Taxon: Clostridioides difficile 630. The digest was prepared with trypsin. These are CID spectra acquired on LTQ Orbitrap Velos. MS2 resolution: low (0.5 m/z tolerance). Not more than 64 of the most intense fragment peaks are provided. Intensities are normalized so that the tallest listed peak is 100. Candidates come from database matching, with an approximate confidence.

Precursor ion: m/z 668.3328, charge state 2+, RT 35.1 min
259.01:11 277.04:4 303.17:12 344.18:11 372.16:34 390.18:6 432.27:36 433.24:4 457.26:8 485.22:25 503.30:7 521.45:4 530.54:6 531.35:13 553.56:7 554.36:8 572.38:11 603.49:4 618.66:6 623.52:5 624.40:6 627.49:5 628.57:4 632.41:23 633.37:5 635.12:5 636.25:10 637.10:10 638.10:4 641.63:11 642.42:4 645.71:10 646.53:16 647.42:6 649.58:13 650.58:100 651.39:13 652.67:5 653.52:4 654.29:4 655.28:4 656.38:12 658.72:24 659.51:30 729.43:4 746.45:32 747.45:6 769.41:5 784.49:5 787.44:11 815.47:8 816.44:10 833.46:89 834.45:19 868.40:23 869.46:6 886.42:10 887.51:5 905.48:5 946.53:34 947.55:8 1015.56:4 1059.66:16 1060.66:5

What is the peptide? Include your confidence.
EM[Oxidation]ILSNTVEQR
Confidence: 99%
Could also be: n/a

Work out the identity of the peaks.
y2 +QR (303.17); y3 +E (432.27); y4 +V (531.35); y5 +T (632.41); y6 +N (746.45); y7 +S (833.46); y8 +L (946.53); y9 +I (1059.66); y9++ (530.54); b2 +EM[Oxidation] (277.04); b3 +I (390.18); b4 +L (503.30); y6-NH3 (729.43); y7-H2O (815.47); y7-NH3 (816.44); b3-H2O (372.16); b4-H2O (485.22); b5-H2O (572.38); b7-H2O (787.44); b8-H2O (886.42); b9-H2O (1015.56); p-H2O++ (659.51); y3 isotope (433.24); y5 isotope (633.37); y6 isotope (747.45); y7 isotope (834.45); y8 isotope (947.55); y9 isotope (1060.66)